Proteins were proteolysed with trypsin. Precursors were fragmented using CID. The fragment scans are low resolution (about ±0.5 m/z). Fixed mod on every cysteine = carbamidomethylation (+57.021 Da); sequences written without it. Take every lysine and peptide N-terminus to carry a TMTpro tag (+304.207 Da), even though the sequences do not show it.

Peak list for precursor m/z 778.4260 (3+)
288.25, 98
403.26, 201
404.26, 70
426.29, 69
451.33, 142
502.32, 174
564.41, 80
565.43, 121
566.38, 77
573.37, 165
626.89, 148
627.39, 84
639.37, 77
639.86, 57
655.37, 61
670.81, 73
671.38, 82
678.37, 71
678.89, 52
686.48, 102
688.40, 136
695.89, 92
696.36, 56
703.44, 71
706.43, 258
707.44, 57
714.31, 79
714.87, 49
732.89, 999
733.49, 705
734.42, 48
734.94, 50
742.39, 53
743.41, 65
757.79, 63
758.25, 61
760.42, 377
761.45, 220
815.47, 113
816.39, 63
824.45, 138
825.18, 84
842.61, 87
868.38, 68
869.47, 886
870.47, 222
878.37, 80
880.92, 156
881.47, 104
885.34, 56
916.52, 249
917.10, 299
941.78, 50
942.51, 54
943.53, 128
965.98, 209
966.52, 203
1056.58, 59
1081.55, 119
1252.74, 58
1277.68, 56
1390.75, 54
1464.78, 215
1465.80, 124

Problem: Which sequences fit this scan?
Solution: VSNTYPDPVIQELAVDLR
Conf.: very strong

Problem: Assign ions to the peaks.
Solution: 288.25 = y2 | 403.26 = y3 | 502.32 = y4 | 573.37 = y5 | 686.48 = y6 | 815.47 = y7 | 943.53 = y8 | 1056.58 = y9 | 1252.74 = y11 | 626.89 = y11²⁺ | 1464.78 = y13 | 732.89 = y13²⁺ | 706.43 = b4 | 869.47 = b5 | 966.52 = b6 | 1081.55 = b7 | 1277.68 = b9 | 639.37 = b9²⁺ | 1390.75 = b10 | 695.89 = b10²⁺ | 824.45 = b12²⁺ | 880.92 = b13²⁺ | 916.52 = b14²⁺ | 688.40 = b4-H2O | 678.37 = a4 | 965.98 = b15²⁺ or y17²⁺ | 707.44 = b4 iso1 | 816.39 = y7 iso1 | 870.47 = b5 iso1 | 1465.80 = y13 iso1